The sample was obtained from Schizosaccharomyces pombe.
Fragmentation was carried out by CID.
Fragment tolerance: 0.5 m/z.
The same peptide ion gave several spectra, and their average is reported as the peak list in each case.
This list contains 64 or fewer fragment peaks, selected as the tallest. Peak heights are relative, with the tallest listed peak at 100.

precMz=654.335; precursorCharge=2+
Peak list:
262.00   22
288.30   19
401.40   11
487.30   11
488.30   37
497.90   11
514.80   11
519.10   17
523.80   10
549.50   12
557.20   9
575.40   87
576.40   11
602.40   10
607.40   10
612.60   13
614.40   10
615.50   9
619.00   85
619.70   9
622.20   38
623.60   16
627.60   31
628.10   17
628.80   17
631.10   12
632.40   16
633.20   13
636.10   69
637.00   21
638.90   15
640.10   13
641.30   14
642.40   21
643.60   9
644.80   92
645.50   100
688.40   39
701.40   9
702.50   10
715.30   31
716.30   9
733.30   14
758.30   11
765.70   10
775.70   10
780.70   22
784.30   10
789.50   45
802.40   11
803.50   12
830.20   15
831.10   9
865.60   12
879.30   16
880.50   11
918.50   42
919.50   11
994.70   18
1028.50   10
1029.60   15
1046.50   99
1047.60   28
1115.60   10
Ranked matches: {"TC(cam)QETLSSLLR": "99%"}
Modified residues: carbamidomethylation on C2; Intensity explained: 44%; Bonds covered: 7 of 10; Protein: Uncharacterized protein C691.05c (pi030, O13621)
What each peak is: 401.40 is y3 +LLR | 488.30 is y4 +S | 575.40 is y5 +S | 688.40 is y6 +L | 789.50 is y7 +T | 918.50 is y8 +E | 1046.50 is y9 +Q | 523.80 is y9(2+) | 262.00 is b2 +TC(cam) | 519.10 is b4 +QE | 733.30 is b6 +TL | 715.30 is b6-H2O | 802.40 is b7-H2O | 1115.60 is b10-H2O | 288.30 is y2 or y5(2+) | 645.50 is precursor-H2O(2+) | 576.40 is y5 13C | 919.50 is y8 13C | 1047.60 is y9 13C